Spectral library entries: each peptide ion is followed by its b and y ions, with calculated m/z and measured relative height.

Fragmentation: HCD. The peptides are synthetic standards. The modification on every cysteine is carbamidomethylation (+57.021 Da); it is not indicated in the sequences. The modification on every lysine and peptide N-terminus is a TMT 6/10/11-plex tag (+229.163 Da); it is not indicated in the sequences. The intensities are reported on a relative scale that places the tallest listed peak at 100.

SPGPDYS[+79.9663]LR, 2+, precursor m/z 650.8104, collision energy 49
{175.119, 100} = y1+
{317.202, 71} = b1+
{471.276, 45} = b3+
{288.203, 20} = y2+
{683.356, 18} = b5+
{414.255, 3} = b2+
{444.187, 3} = y7++

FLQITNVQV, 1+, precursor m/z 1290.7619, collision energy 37
{618.381, 100} = b3+
{377.239, 62} = b1+
{490.323, 55} = b2+
{731.465, 24} = b4+
{946.556, 19} = b6+
{832.513, 16} = b5+
{1045.624, 4} = b7+

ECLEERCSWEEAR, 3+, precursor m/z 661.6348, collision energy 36
{175.119, 100} = y1+
{611.767, 86} = y9++
{246.156, 82} = y2+
{869.374, 79} = b11++
{761.370, 69} = b4+
{804.853, 56} = b10++
{937.383, 34} = y7+
{632.328, 32} = b3+
{519.243, 28} = b2+
{777.353, 26} = y6+
{740.332, 25} = b9++
{375.199, 22} = y3+
{359.213, 21} = b1+
{890.413, 21} = b5+
{812.846, 20} = y12++
{504.241, 19} = y4+
{690.321, 19} = y5+
{523.761, 15} = b6++
{547.246, 15} = y8++
{904.893, 15} = b12++
{647.292, 9} = b8++
{676.288, 8} = y10++

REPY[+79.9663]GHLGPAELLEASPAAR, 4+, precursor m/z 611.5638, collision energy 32
{506.243, 100} = b11+++
{701.358, 63} = y7+
{758.861, 60} = b11++
{572.315, 55} = y6+
{543.938, 50} = b12+++
{815.403, 41} = b12++
{612.367, 39} = b3+
{501.278, 32} = y5+
{610.295, 32} = b8++
{414.246, 26} = y4+
{814.442, 25} = y8+
{463.229, 18} = b10+++
{525.242, 17} = b6++
{612.833, 16} = y12++
{694.340, 12} = b10++
{207.627, 10} = y4++
{581.784, 9} = b7++
{175.119, 8} = y1+
{407.199, 7} = b8+++
{611.296, 7} = y17+++
{624.647, 6} = b14+++
{871.945, 5} = b13++
{258.161, 4} = b2++
{439.550, 4} = b9+++
{581.632, 4} = b13+++
{927.526, 4} = y9+
{936.466, 4} = b14++
{251.143, 3} = y5++
{317.193, 3} = y3+
{515.314, 3} = b2+
{246.156, 2} = y2+
{386.271, 2} = b1+
{766.415, 2} = y15++
{1056.568, 2} = y10+
{1127.605, 1} = y11+

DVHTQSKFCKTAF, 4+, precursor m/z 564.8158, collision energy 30
{345.197, 100} = b1+
{723.913, 68} = y8++
{291.166, 61} = b3++
{444.266, 49} = b2+
{638.022, 48} = y12+++
{838.466, 48} = y10++
{581.324, 45} = b3+
{787.942, 41} = y9++
{341.690, 36} = b4++
{559.313, 27} = y10+++
{418.912, 22} = b7+++
{405.719, 21} = b5++
{680.397, 19} = y7++
{166.086, 18} = y1+
{467.935, 14} = b8+++
{640.364, 10} = b10+++
{855.460, 9} = y5+
{449.235, 8} = b6++
{521.278, 8} = b9+++
{1002.528, 8} = y6+
{604.999, 7} = y11+++
{627.864, 5} = b7++
{697.726, 4} = b12+++
{525.630, 3} = y9+++